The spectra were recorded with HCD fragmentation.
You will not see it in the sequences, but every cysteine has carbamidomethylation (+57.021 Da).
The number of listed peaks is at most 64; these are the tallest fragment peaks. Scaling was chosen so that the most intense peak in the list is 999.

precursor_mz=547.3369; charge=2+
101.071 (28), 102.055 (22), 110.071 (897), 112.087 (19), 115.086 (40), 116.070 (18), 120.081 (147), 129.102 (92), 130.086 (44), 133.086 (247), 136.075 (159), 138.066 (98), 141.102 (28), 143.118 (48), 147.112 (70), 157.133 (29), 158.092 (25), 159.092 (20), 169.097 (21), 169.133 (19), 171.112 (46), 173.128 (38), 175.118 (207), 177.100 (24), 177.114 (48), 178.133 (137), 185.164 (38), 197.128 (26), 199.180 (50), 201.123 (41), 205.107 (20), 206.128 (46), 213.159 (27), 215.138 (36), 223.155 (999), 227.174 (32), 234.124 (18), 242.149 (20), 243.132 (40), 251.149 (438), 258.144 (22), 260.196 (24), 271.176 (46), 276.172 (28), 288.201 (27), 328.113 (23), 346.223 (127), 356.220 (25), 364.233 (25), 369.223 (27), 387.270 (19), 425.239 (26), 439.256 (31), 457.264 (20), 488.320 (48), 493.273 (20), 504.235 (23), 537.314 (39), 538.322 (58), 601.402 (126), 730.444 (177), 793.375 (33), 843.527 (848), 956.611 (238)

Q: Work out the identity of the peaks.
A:
| m/z | ion |
|---|---|
| 102.055 | E immonium |
| 110.071 | H immonium |
| 112.087 | R-NH3 immonium |
| 158.092 | y1-NH3 |
| 173.128 | int. TV-CO |
| 175.118 | y1 |
| 185.164 | int. VL-CO |
| 197.128 | int. IT-H2O |
| 199.180 | int. IL-CO |
| 201.123 | int. TV |
| 213.159 | int. VL |
| 215.138 | int. IT |
| 223.155 | a2 |
| 227.174 | int. IL |
| 243.132 | int. LE |
| 251.149 | b2 |
| 271.176 | y2-NH3 |
| 288.201 | y2 |
| 346.223 | b3-H2O |
| 364.233 | b3 |
| 387.270 | y3 |
| 457.264 | int. LEIT |
| 488.320 | y4 |
| 493.273 | b4 |
| 601.402 | y5 |
| 730.444 | y6 |
| 843.527 | y7 |
| 956.611 | y8 |

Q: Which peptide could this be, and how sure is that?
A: HILEITVLR, 99%

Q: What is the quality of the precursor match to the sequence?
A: The theoretical value, m/z 547.3400, yields a relative error of -5.7 ppm.

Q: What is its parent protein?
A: Kinesin-like protein KIF14 (KIF14, Q15058), residues 875 to 883.

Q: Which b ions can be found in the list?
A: b2, b3 and b4.

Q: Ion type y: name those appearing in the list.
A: y1, y2, y3, y4, y5, y6, y7 and y8.